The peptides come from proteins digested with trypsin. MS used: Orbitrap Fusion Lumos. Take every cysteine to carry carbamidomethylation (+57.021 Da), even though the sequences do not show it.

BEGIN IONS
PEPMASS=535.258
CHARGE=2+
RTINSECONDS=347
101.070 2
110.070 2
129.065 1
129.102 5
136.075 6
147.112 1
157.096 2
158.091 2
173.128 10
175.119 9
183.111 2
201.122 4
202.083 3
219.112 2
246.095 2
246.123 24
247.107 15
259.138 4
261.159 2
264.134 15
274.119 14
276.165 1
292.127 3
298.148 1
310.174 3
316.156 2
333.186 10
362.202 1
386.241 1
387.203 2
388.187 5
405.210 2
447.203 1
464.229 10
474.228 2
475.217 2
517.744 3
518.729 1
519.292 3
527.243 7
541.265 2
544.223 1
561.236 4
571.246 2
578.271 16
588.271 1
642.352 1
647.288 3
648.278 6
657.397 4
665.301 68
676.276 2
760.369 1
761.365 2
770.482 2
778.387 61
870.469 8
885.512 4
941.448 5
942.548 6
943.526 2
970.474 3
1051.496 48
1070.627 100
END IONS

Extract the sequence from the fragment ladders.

With a charge of 2+, the precursor at m/z 535.258 amounts to 1068.501 Da as a neutral molecule.

In the y series, reading runs from the C-terminus and begins at water plus a proton (19.018):
y1 175.119: +156.101 = R
y2 276.165: +101.046 = T
y3 333.186: +57.021 = G
y4 464.229: +131.043 = M
y5 578.271: +114.042 = N
y6 665.301: +87.030 = S
y7 778.387: +113.086 = L/I
y8 941.448: +163.061 = Y
Subtracting the last y ion from MH+: 128.06 = Q

b series (read from the N-terminus; start 1.007, a proton):
b2 292.127: +291.120 = perhaps Q + Y (order unknown)
b3 405.210: +113.083 = L/I

Calculated mass 1068.502 Da; matched peptide QYLSNMGTR. The ladders do not distinguish L from I.

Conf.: almost certain, 99%
Peak assignments:
101.070,a1
136.075,immonium Y
158.091,y1-NH3
173.128,internal LS-CO
175.119,y1
183.111,internal LS-H2O
201.122,internal LS
202.083,internal SN
259.138,y2-NH3
264.134,a2
274.119,b2-H2O
276.165,y2
292.127,b2
316.156,y3-NH3
333.186,y3
387.203,b3-H2O
388.187,b3-NH3
405.210,b3
447.203,y4-NH3
464.229,y4
474.228,b4-H2O
475.217,b4-NH3
561.236,y5-NH3
578.271,y5
588.271,b5-H2O
647.288,y6-H2O
648.278,y6-NH3
665.301,y6
760.369,y7-H2O
761.365,y7-NH3
778.387,y7
941.448,y8